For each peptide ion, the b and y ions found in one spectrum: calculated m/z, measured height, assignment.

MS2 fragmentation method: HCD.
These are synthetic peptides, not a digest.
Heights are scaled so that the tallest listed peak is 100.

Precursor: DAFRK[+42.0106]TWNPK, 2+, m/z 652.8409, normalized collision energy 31
1061.5164:100 b8
947.4734:23 b7
815.4410:5 y6
761.3940:14 b6
660.3464:2 b5
645.3355:2 y5
595.3275:30 y9^2+
579.7881:1 b9^2+
559.8089:3 y8^2+
544.2878:4 y4
531.2618:2 b8^2+
490.2408:4 b4
381.2007:1 b6^2+
358.2085:10 y3
244.1656:85 y2
187.0713:4 b2
147.1128:12 y1

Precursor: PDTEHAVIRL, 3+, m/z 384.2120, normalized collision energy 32
837.4941:9 y7
708.4515:25 y6
580.2361:7 b5
571.3926:100 y5
527.2880:27 y9^2+
500.3555:59 y4
469.7745:5 y8^2+
443.1772:18 b4
419.2507:6 y7^2+
401.2871:32 y3
354.7294:41 y6^2+
326.1403:5 b6^2+
314.1347:10 b3
290.6217:29 b5^2+
288.2030:17 y2
213.0870:13 b2
132.1019:24 y1

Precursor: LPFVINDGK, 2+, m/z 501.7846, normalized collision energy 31
889.4778:21 y8
799.4349:2 b7
792.4250:63 y7
645.3566:53 y6
546.2882:36 y5
457.2809:6 b4
445.2425:100 y8^2+
433.2041:21 y4
396.7162:2 y7^2+
358.2125:7 b3
319.1612:12 y3
211.1441:16 b2
204.1343:24 y2
147.1128:6 y1

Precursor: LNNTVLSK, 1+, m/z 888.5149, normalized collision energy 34
661.3879:42 y6
655.3774:12 b6
547.3450:28 y5
542.2933:44 b5
446.2973:46 y4
443.2249:100 b4
347.2289:64 y3
342.1772:32 b3
234.1448:21 y2
228.1343:54 b2
147.1128:18 y1

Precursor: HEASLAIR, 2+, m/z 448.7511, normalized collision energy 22
759.4359:71 y7
722.3832:5 b7
630.3933:100 y6
609.2991:7 b6
559.3562:14 y5
472.3242:4 y4
425.1779:2 b4
359.2401:3 y3
338.1459:6 b3
267.1088:66 b2
175.1190:9 y1

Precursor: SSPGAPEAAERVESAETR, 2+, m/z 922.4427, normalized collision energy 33
1669.8140:7 y16
1568.7188:47 b16
1281.6069:16 b13
878.9266:7 y17^2+
835.4106:42 y16^2+
791.3893:8 y7
758.3735:5 y14^2+
722.8550:20 y13^2+
692.3210:8 y6
674.3286:7 y12^2+
609.8073:42 y11^2+
563.2784:22 y5
400.1827:7 b5
329.1456:7 b4
276.1666:100 y2
175.1190:25 y1

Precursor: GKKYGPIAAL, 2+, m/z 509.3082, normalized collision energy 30
886.5145:36 b9
832.4927:41 y8
815.4774:83 b8
744.4403:57 b7
704.3978:8 y7
631.3562:15 b6
541.3344:10 y6
534.3035:11 b5
484.3130:7 y5
480.7975:3 y9^2+
477.2820:22 b4
443.7609:91 b9^2+
408.2423:88 b8^2+
372.7238:21 b7^2+
316.1818:3 b6^2+
314.2187:12 b3
274.1761:17 y3
203.1390:100 y2
186.1237:31 b2
132.1019:60 y1

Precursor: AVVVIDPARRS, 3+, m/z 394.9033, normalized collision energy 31
586.3420:4 y5
556.3328:2 y10^2+
506.7986:73 y9^2+
457.2643:36 y8^2+
407.7301:17 y7^2+
293.6746:100 y5^2+
270.1812:3 b3
262.1510:3 y2
171.1128:15 b2

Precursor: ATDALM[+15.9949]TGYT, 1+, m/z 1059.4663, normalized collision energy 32
940.4081:6 b9
777.3447:12 b8
720.3232:9 b7
701.3174:5 y6
619.2756:29 b6
588.2334:24 y5
472.2402:67 b5
359.1561:100 b4
340.1503:2 y3
288.1190:62 b3
283.1288:10 y2
173.0921:8 b2

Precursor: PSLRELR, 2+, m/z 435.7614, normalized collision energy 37
773.4628:5 y6
696.4039:14 b6
686.4308:1 y5
583.3198:38 b5
454.2773:29 b4
417.2456:22 y3
387.2350:12 y6^2+
348.7056:1 b6^2+
343.7190:13 y5^2+
298.1761:1 b3
292.1635:7 b5^2+
288.2030:100 y2
287.1770:5 y4^2+
185.0921:20 b2
175.1190:93 y1

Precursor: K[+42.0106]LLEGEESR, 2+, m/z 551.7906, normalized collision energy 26
932.4683:17 y8
819.3843:100 y7
706.3002:39 y6
577.2576:32 y5
526.3235:6 b4
520.2361:3 y4
397.2809:18 b3
391.1936:3 y3
284.1969:41 b2
262.1510:6 y2
175.1190:2 y1

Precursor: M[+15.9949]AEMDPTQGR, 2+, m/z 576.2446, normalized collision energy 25
1004.4466:15 y9
933.4095:55 y8
920.3488:3 b8
804.3669:67 y7
792.2903:2 b7
673.3264:47 y6
594.1898:29 b5
558.2994:100 y5
479.1629:11 b4
461.2467:6 y4
360.1990:4 y3
348.1224:57 b3
279.6534:6 y5^2+
232.1404:14 y2
219.0798:67 b2